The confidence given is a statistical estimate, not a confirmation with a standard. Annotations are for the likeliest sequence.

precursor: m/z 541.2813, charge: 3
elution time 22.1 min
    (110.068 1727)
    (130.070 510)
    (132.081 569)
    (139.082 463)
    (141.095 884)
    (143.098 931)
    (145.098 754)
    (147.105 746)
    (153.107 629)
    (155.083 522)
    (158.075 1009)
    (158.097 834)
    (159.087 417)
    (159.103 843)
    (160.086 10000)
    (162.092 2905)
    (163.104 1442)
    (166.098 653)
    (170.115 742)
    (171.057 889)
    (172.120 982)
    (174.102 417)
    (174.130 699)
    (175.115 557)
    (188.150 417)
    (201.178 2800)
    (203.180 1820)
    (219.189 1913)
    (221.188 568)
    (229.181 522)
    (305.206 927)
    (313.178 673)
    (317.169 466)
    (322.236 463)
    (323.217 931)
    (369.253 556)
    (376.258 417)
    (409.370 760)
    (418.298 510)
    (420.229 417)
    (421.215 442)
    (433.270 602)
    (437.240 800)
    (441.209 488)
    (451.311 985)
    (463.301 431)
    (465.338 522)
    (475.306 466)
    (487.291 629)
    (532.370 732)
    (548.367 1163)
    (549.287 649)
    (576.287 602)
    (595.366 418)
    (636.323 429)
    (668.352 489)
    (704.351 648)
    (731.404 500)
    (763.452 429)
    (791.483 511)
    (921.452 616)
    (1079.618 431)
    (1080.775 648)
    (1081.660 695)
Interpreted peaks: y4 (576.287); y5 (704.351); y6^2+ (421.215); b3 (668.352); b2-18 (549.287); H immonium (110.068)
Suggested sequence: (+304.21)-MMTLHQQC(+57.02)IR (0.90)
Elemental formula: C60[13C]7H116N21[15N]O18S3; Calculated mass: 1620.8205 Da; Explained intensity: 8%; Bonds covered: 4 of 9; Species: Mus musculus; Neutral mass: 1620.822 Da; Residues the ladder does not order: M1-T3, Q7-R10

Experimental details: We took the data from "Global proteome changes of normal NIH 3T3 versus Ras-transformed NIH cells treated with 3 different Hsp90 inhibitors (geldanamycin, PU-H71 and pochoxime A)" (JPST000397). Taxonomy: Mus musculus. Recorded for this sample: material: cultured fibroblast cells; time: 24 h treatment; medium: DMEM with 10% fetal bovine serum; mixed in run: normal NIH-3T3 and Ras-transformed NIH-3T3 cells treated with vehicle (DMSO), geldanamycin, PU-H71 or pochoxime A. Proteins were subjected to digestion with trypsin. Which instrument? TripleTOF 5600.